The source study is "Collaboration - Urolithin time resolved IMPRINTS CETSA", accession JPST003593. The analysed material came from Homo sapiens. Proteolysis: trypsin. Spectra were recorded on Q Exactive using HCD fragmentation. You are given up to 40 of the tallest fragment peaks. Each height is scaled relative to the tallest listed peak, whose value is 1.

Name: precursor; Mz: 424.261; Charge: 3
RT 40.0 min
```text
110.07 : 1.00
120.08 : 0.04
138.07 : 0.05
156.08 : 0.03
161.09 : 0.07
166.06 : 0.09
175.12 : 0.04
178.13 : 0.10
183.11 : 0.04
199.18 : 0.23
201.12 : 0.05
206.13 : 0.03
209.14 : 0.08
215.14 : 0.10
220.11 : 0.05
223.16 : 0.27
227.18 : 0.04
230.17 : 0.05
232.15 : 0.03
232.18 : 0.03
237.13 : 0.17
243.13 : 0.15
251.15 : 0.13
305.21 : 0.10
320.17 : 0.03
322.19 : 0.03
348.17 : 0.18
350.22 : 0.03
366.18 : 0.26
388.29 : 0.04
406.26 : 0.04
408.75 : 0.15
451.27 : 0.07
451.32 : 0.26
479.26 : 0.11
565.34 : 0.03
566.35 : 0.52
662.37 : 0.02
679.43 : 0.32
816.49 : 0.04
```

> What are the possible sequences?
ILEVHIDK(tmtpro), probability 99%

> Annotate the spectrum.
110.07 [imm(H)] | 199.18 [a2] | 209.14 [internal VH-CO] | 215.14 [internal LE-CO] | 223.16 [internal HI-CO] | 227.18 [b2] | 237.13 [internal VH] | 243.13 [internal LE] | 251.15 [internal HI] | 305.21 [tag ion] | 348.17 [internal EVH-H2O] | 350.22 [internal VHI] | 366.18 [internal EVH] | 408.75 [y4^2+] | 451.32 [y1] | 479.26 [internal LEVH] | 566.35 [y2] | 679.43 [y3] | 816.49 [y4]